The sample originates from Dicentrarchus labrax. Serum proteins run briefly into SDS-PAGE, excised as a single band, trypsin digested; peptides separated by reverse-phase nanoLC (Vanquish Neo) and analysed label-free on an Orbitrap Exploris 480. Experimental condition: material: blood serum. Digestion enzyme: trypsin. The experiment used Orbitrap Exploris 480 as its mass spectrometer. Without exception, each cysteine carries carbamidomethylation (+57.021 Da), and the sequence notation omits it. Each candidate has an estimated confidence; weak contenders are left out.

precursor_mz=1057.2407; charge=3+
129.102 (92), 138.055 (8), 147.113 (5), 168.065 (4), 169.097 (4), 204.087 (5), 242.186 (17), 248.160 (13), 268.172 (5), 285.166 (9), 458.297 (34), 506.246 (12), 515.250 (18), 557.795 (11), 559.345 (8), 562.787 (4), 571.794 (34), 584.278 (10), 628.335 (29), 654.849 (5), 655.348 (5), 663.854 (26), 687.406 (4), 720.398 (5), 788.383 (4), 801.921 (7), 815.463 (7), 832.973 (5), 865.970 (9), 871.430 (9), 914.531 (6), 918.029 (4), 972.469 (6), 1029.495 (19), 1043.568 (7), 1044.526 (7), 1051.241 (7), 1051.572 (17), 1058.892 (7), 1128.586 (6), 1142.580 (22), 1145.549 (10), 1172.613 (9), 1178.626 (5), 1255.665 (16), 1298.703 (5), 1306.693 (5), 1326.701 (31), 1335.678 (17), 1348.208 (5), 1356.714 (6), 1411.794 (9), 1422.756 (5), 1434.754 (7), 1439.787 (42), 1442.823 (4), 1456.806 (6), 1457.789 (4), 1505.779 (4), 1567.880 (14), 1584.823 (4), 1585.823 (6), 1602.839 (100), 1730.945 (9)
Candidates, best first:
1. QRPSDTSVTGILALKPAVYEEVQQTPITK (98%)
PTMs: none; Calculated monoisotopic mass: 3168.7030 Da; Share of listed intensity explained: 90%; Bonds covered: 22 of 28; Protein's organism: Dicentrarchus labrax
Peak labels: {"y14": 1602.839, "y1-H2O": 129.102, "b14": 1439.787, "y4": 458.297, "b11^2": 571.794, "b13": 1326.701, "b12^2": 628.335, "b13^2": 663.854, "b11": 1142.580, "b10": 1029.495, "b10^2": 515.250, "y11": 1335.678, "LK internal": 242.186, "parent-NH3^3": 1051.572, "b12": 1255.665, "b15": 1567.880, "y2": 248.160, "b10-H2O^2": 506.246, "b5": 584.278, "y15^2": 865.970, "y10": 1172.613, "b2": 285.166, "y15": 1730.945, "b8": 871.430, "a14": 1411.794, "y5": 559.345, "y14^2": 801.921, "parent-H2O^3": 1051.241, "y9": 1043.568, "y7": 815.463, "y12": 1434.754, "b9": 972.469, "b25^2": 1356.714, "y14-NH3": 1585.823, "y8": 914.531, "b21^2": 1128.586, "b14^2": 720.398, "a13": 1298.703, "b13-H2O^2 iso1": 655.348, "b14-NH3": 1422.756, "y1": 147.113, "b25-NH3^2": 1348.208, "b13-H2O^2": 654.849, "b16^2": 832.973, "y14-H2O": 1584.823, "b11-H2O^2": 562.787, "y13": 1505.779, "y6": 687.406, "PA internal": 169.097, "b18^2": 918.029}